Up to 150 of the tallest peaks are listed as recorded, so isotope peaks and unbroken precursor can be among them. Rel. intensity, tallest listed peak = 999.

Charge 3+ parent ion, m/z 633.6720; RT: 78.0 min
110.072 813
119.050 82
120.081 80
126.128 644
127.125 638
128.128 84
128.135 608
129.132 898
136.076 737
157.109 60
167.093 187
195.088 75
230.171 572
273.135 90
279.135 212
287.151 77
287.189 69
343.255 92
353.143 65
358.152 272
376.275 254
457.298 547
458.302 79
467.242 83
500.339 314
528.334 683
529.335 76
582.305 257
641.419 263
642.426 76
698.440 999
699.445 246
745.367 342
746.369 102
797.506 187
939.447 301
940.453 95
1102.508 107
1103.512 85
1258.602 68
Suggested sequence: [TMT6plex]-LNALGVYGHYFRPY
Assignment confidence: 0.99
Alternatives: -
Modifications: a TMT 6/10/11-plex tag on the N-terminus
Formula: C89[13C]4H132N21[15N]O21
Theoretical neutral mass: 1898.0042 Da
Share of listed intensity explained: 94%
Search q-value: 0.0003
Source protein: Apolipoprotein A-II (apoa2, B3DFP9)
Organism: Danio rerio
Precursor neutral mass: 1897.994 Da
Peptide ends: one end was not made by the enzyme
Order not fixed by the main ion series: G8-H9, F11-R12, P13-Y14
Identified fragments:
m/z 110.072: imm H
m/z 120.081: imm F
m/z 126.128: reporter ion
m/z 127.125: reporter ion
m/z 128.128: reporter ion
m/z 128.135: reporter ion
m/z 129.132: reporter ion
m/z 136.076: imm Y
m/z 167.093: internal GH-CO
m/z 195.088: internal GH
m/z 230.171: intact tag
m/z 279.135: y2
m/z 343.255: b1
m/z 358.152: internal YGH
m/z 457.298: b2
m/z 458.302: b2 isotope
m/z 467.242: internal YFR
m/z 500.339: a3
m/z 528.334: b3
m/z 529.335: b3 isotope
m/z 582.305: y4
m/z 641.419: b4
m/z 642.426: b4 isotope
m/z 698.440: b5
m/z 699.445: b5 isotope
m/z 745.367: y5
m/z 746.369: y5 isotope
m/z 797.506: b6
m/z 939.447: y7
m/z 940.453: y7 isotope
m/z 1102.508: y8
m/z 1103.512: y8 isotope
m/z 1258.602: y10

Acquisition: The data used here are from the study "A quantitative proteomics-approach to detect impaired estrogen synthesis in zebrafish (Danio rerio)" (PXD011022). The specimen is from Danio rerio. Digestion of the proteins employed trypsin. Measured on Q Exactive.